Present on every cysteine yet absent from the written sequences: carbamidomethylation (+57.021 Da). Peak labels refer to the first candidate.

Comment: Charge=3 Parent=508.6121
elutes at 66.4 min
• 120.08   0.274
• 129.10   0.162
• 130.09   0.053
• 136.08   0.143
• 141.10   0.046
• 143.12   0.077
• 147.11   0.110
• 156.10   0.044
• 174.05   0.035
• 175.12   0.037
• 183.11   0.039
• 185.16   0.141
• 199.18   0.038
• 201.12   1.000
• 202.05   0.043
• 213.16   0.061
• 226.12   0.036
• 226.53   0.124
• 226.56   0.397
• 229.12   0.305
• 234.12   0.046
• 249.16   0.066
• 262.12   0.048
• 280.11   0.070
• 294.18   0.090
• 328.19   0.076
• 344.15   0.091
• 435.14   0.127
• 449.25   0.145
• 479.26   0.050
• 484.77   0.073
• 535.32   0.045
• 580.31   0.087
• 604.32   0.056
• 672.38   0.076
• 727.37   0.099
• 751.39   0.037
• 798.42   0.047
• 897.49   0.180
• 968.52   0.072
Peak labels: y1 = 147.11; y2 = 294.18; y5 = 535.32; y6 = 672.38; y8 = 897.49; y8++ = 449.25; y9 = 968.52; y9++ = 484.77; b2 = 229.12; b3 = 344.15; y1-H2O = 129.10; y1-NH3 = 130.09; a2 = 201.12; IV-CO internal = 185.16; IV internal = 213.16; PQ internal = 226.12; DIV internal = 328.19; PQHGAI internal = 604.32; imm(F) = 120.08
Top hit: DIDIVAPQHGAIFK (firm)
Modifications: none
Monoisotopic mass: 1522.8144 Da
Share of listed intensity explained: 64%
Backbone bonds with an ion: 8 of 13
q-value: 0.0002
Protein's organism: Fervidobacterium changbaicum
Neutral mass: 1522.814 Da
Stretches of unproven order: D1-I2, I4-V5, P7-Q8, G10-I12

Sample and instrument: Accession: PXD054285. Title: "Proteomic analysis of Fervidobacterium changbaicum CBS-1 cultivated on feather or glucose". The origin of the sample is Fervidobacterium changbaicum. Experimental condition: strain: CBS-1; genome: CP026721. Proteins were proteolysed with trypsin. Instrument of acquisition: Orbitrap Exploris 480.